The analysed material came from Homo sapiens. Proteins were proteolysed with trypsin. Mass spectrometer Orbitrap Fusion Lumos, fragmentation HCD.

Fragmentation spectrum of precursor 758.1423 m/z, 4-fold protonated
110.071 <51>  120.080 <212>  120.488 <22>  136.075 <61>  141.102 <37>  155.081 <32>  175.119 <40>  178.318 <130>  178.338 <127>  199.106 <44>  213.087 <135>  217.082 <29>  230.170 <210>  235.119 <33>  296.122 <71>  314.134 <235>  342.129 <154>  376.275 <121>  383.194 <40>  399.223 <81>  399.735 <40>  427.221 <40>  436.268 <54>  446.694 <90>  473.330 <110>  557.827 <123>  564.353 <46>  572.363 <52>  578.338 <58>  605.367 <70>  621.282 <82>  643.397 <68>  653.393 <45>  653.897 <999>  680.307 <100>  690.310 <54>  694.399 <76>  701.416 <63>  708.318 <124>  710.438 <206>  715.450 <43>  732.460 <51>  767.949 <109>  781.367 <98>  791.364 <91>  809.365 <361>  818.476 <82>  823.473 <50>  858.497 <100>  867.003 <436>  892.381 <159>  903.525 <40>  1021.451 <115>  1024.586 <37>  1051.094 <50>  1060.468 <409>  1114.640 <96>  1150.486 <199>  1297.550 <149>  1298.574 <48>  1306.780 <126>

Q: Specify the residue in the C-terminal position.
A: Lysine, written K.

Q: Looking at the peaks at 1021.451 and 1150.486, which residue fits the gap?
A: Peak-to-peak difference 129.035; matches glutamate (E), residue mass 129.043.

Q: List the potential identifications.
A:
1. [TMT6plex]-SC[Carbamidomethyl]GSSTPDEFPTDIPGTK[TMT6plex]GNFK[TMT6plex], 99%

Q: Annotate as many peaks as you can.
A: [(653.897, "y8(2+)"), (867.003, "y12(2+)"), (809.365, "b6"), (314.134, "internal-TPD"), (120.080, "Imm-F"), (230.170, "cleaved tag"), (710.438, "y9(2+)"), (1150.486, "b9"), (342.129, "internal-PDE"), (1297.550, "b10"), (213.087, "internal-PD"), (1306.780, "y8"), (708.318, "b5"), (376.275, "y1"), (1021.451, "b8"), (767.949, "y10(2+)"), (858.497, "y12-NH3(2+)"), (781.367, "a6"), (791.364, "b6-H2O"), (621.282, "b4"), (818.476, "y11(2+)"), (694.399, "y4"), (296.122, "internal-TPD-H2O"), (605.367, "y7(2+)"), (578.338, "y12(3+)"), (436.268, "y8(3+)"), (690.310, "b5-H2O"), (199.106, "internal-TP"), (427.221, "internal-PTDI"), (383.194, "internal-DIPG"), (155.081, "internal-PG"), (217.082, "internal-TD")]

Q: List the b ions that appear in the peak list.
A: b4, b5, b6, b8, b9 and b10.